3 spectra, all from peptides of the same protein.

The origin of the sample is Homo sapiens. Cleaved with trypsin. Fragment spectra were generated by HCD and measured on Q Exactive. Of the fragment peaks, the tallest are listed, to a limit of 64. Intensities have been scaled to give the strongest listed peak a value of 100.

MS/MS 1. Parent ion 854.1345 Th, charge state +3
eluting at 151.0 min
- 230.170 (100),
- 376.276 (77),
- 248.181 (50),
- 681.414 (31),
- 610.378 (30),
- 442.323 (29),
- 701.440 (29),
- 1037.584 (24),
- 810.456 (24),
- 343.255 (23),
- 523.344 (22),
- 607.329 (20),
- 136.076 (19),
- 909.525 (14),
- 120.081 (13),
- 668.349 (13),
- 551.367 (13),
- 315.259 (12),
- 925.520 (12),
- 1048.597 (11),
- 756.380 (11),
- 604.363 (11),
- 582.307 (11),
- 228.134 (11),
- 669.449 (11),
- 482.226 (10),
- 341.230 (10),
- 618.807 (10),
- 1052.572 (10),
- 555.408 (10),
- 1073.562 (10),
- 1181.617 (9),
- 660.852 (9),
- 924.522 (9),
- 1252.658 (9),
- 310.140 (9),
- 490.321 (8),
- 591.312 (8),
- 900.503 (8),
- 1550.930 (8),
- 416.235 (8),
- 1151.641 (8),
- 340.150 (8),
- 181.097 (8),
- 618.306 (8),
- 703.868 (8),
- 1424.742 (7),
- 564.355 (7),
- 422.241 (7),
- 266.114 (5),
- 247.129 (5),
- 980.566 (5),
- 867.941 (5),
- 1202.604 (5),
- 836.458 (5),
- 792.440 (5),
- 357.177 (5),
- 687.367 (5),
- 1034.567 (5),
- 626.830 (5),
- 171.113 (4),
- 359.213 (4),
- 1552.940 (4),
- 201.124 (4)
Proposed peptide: RLAPITSDPTEATAVGAVEASFK[TMT6plex], confident
Peak labels:
- 230.170 (100) [tag ion],
- 376.276 (77) [y1],
- 248.181 (50) [unassigned],
- 681.414 (31) [y4],
- 610.378 (30) [y3],
- 442.323 (29) [unassigned],
- 701.440 (29) [unassigned],
- 1037.584 (24) [y8],
- 810.456 (24) [y5],
- 343.255 (23) [unassigned],
- 523.344 (22) [y2],
- 607.329 (20) [unassigned],
- 136.076 (19) [unassigned],
- 909.525 (14) [y6],
- 120.081 (13) [immonium F],
- 668.349 (13) [b13-H2O 2+],
- 551.367 (13) [b5],
- 315.259 (12) [unassigned],
- 925.520 (12) [unassigned],
- 1048.597 (11) [unassigned],
- 756.380 (11) [unassigned],
- 604.363 (11) [unassigned],
- 582.307 (11) [b11-H2O 2+],
- 228.134 (11) [int(AVG)],
- 669.449 (11) [unassigned],
- 482.226 (10) [unassigned],
- 341.230 (10) [b3],
- 618.807 (10) [unassigned],
- 1052.572 (10) [b10],
- 555.408 (10) [unassigned],
- 1073.562 (10) [unassigned],
- 1181.617 (9) [b11],
- 660.852 (9) [unassigned],
- 924.522 (9) [unassigned],
- 1252.658 (9) [b12],
- 310.140 (9) [unassigned],
- 490.321 (8) [unassigned],
- 591.312 (8) [b11 2+],
- 900.503 (8) [unassigned],
- 1550.930 (8) [unassigned],
- 416.235 (8) [unassigned],
- 1151.641 (8) [unassigned],
- 340.150 (8) [unassigned],
- 181.097 (8) [unassigned],
- 618.306 (8) [unassigned],
- 703.868 (8) [b14-H2O 2+],
- 1424.742 (7) [b14],
- 564.355 (7) [unassigned],
- 422.241 (7) [unassigned],
- 266.114 (5) [unassigned],
- 247.129 (5) [unassigned],
- 980.566 (5) [y7],
- 867.941 (5) [unassigned],
- 1202.604 (5) [unassigned],
- 836.458 (5) [b8-H2O],
- 792.440 (5) [y5-H2O],
- 357.177 (5) [int(GAVE)],
- 687.367 (5) [unassigned],
- 1034.567 (5) [b10-H2O],
- 626.830 (5) [b12 2+],
- 171.113 (4) [int(AV)],
- 359.213 (4) [unassigned],
- 1552.940 (4) [unassigned],
- 201.124 (4) [unassigned]

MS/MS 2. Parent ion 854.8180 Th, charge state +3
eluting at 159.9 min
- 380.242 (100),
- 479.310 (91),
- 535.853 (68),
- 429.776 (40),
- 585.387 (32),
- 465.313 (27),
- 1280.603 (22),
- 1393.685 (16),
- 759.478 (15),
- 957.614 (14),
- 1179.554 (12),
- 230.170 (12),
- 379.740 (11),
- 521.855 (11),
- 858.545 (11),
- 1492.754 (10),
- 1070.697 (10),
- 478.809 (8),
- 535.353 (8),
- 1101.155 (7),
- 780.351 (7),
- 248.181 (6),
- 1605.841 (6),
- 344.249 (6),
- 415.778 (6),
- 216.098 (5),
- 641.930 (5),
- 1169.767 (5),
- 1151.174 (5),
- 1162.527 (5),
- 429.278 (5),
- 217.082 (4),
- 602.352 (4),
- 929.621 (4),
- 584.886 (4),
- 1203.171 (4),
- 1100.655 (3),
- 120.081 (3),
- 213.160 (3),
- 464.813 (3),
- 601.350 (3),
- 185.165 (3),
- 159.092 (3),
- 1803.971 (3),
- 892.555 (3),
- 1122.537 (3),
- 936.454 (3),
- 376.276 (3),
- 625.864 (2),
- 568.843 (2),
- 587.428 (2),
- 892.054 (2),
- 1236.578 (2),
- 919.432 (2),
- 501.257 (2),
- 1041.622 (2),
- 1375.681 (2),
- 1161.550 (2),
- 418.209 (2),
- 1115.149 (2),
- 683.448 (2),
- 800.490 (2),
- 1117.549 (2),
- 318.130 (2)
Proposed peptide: [TMT6plex]-K[TMT6plex]GDVVIVLTGWRPGSGFTNT, confident
Peak labels:
- 380.242 (100) [b3 2+],
- 479.310 (91) [b5 2+],
- 535.853 (68) [b6 2+],
- 429.776 (40) [b4 2+],
- 585.387 (32) [b7 2+],
- 465.313 (27) [unassigned],
- 1280.603 (22) [y12],
- 1393.685 (16) [y13],
- 759.478 (15) [b3],
- 957.614 (14) [b5],
- 1179.554 (12) [y11],
- 230.170 (12) [tag ion],
- 379.740 (11) [unassigned],
- 521.855 (11) [unassigned],
- 858.545 (11) [b4],
- 1492.754 (10) [y14],
- 1070.697 (10) [b6],
- 478.809 (8) [unassigned],
- 535.353 (8) [unassigned],
- 1101.155 (7) [unassigned],
- 780.351 (7) [y8],
- 248.181 (6) [unassigned],
- 1605.841 (6) [y15],
- 344.249 (6) [unassigned],
- 415.778 (6) [unassigned],
- 216.098 (5) [y2-H2O],
- 641.930 (5) [b8 2+],
- 1169.767 (5) [b7],
- 1151.174 (5) [unassigned],
- 1162.527 (5) [y11-NH3],
- 429.278 (5) [unassigned],
- 217.082 (4) [y2-NH3],
- 602.352 (4) [unassigned],
- 929.621 (4) [a5],
- 584.886 (4) [unassigned],
- 1203.171 (4) [unassigned],
- 1100.655 (3) [unassigned],
- 120.081 (3) [immonium F],
- 213.160 (3) [int(VI)],
- 464.813 (3) [unassigned],
- 601.350 (3) [unassigned],
- 185.165 (3) [int(VI-CO)],
- 159.092 (3) [immonium W],
- 1803.971 (3) [y17],
- 892.555 (3) [b12 2+ 13C],
- 1122.537 (3) [y10],
- 936.454 (3) [y9],
- 376.276 (3) [unassigned],
- 625.864 (2) [unassigned],
- 568.843 (2) [unassigned],
- 587.428 (2) [b1],
- 892.054 (2) [b12 2+],
- 1236.578 (2) [unassigned],
- 919.432 (2) [y9-NH3],
- 501.257 (2) [int(TGWR)],
- 1041.622 (2) [unassigned],
- 1375.681 (2) [y13-H2O],
- 1161.550 (2) [y11-H2O],
- 418.209 (2) [unassigned],
- 1115.149 (2) [unassigned],
- 683.448 (2) [b9-H2O 2+],
- 800.490 (2) [unassigned],
- 1117.549 (2) [unassigned],
- 318.130 (2) [y3-NH3]

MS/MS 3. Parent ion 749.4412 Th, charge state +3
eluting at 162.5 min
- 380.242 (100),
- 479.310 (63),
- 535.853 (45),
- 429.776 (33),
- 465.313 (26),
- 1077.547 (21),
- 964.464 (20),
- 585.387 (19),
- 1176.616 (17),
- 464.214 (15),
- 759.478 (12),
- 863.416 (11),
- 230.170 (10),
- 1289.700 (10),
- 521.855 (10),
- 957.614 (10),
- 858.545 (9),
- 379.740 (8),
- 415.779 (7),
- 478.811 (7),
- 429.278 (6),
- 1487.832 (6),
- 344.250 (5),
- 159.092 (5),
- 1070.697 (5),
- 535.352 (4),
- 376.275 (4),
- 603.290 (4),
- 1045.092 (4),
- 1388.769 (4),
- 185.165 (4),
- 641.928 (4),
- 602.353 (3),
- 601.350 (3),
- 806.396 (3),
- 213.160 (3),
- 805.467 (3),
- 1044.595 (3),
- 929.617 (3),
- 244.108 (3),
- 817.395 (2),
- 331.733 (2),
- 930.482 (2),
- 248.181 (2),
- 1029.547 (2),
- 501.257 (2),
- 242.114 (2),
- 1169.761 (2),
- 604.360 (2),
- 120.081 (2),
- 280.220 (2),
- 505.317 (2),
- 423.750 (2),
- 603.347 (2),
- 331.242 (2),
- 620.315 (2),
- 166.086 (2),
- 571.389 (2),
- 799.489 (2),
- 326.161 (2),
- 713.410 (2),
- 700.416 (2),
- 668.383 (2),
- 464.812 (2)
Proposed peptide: [TMT6plex]-K[TMT6plex]GDVVIVLTGWRPGSGF, confident
Peak labels:
- 380.242 (100) [b3 2+],
- 479.310 (63) [b5 2+],
- 535.853 (45) [b6 2+],
- 429.776 (33) [b4 2+],
- 465.313 (26) [unassigned],
- 1077.547 (21) [y10],
- 964.464 (20) [y9],
- 585.387 (19) [b7 2+],
- 1176.616 (17) [y11],
- 464.214 (15) [y5],
- 759.478 (12) [b3],
- 863.416 (11) [y8],
- 230.170 (10) [tag ion],
- 1289.700 (10) [y12],
- 521.855 (10) [unassigned],
- 957.614 (10) [b5],
- 858.545 (9) [b4],
- 379.740 (8) [unassigned],
- 415.779 (7) [unassigned],
- 478.811 (7) [unassigned],
- 429.278 (6) [unassigned],
- 1487.832 (6) [y14],
- 344.250 (5) [unassigned],
- 159.092 (5) [immonium W],
- 1070.697 (5) [b6],
- 535.352 (4) [unassigned],
- 376.275 (4) [unassigned],
- 603.290 (4) [y6-NH3],
- 1045.092 (4) [unassigned],
- 1388.769 (4) [y13],
- 185.165 (4) [int(VI-CO)],
- 641.928 (4) [b8 2+],
- 602.353 (3) [unassigned],
- 601.350 (3) [unassigned],
- 806.396 (3) [y7],
- 213.160 (3) [int(VI)],
- 805.467 (3) [unassigned],
- 1044.595 (3) [unassigned],
- 929.617 (3) [a5],
- 244.108 (3) [int(GW)],
- 817.395 (2) [unassigned],
- 331.733 (2) [unassigned],
- 930.482 (2) [unassigned],
- 248.181 (2) [unassigned],
- 1029.547 (2) [unassigned],
- 501.257 (2) [int(TGWR)],
- 242.114 (2) [int(PGS)],
- 1169.761 (2) [b7],
- 604.360 (2) [unassigned],
- 120.081 (2) [immonium F],
- 280.220 (2) [unassigned],
- 505.317 (2) [unassigned],
- 423.750 (2) [unassigned],
- 603.347 (2) [unassigned],
- 331.242 (2) [unassigned],
- 620.315 (2) [y6],
- 166.086 (2) [y1],
- 571.389 (2) [unassigned],
- 799.489 (2) [unassigned],
- 326.161 (2) [unassigned],
- 713.410 (2) [unassigned],
- 700.416 (2) [unassigned],
- 668.383 (2) [unassigned],
- 464.812 (2) [unassigned]

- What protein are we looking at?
  Pyruvate kinase PKM (PKM, P14618).

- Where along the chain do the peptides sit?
  RLAPITSDPTEATAVGAVEASFK (400-422), KGDVVIVLTGWRPGSGF (505-521), KGDVVIVLTGWRPGSGFTNT (505-524).

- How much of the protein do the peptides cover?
  8%, that is 43 of 531 residues.